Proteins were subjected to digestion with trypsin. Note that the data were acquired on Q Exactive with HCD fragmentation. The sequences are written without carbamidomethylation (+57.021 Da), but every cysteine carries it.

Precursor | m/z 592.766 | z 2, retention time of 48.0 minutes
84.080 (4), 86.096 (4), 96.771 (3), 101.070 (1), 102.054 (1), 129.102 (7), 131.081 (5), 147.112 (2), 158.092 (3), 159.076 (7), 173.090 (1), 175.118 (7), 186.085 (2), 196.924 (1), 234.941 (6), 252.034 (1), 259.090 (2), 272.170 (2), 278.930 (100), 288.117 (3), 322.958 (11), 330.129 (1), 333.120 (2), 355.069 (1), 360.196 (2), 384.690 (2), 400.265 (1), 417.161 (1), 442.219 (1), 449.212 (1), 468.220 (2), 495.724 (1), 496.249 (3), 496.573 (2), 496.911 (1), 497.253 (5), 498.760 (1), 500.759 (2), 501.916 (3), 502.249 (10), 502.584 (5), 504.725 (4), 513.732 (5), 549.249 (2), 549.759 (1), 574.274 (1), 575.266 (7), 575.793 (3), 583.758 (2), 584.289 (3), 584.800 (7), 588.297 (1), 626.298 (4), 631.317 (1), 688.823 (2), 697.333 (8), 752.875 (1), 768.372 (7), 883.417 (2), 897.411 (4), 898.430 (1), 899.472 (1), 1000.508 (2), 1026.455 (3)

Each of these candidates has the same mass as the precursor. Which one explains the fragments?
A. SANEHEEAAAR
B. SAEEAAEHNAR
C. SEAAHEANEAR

(B)

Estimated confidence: almost certain
Interpreted peaks: y1 = 175.118; y3 = 360.196; y4 = 497.253; y5 = 626.298; y6 = 697.333; y7 = 768.372; y7^2+ = 384.690; y8 = 897.411; y8^2+ = 449.212; y9 = 1026.455; y9^2+ = 513.732; y10^2+ = 549.249; b2 = 159.076; b3 = 288.117; b4 = 417.161; y1-NH3 = 158.092; y9-H2O^2+ = 504.725; a2 = 131.081; parent-H2O^2+ = 583.758; int(AEE) = 330.129; imm E = 102.054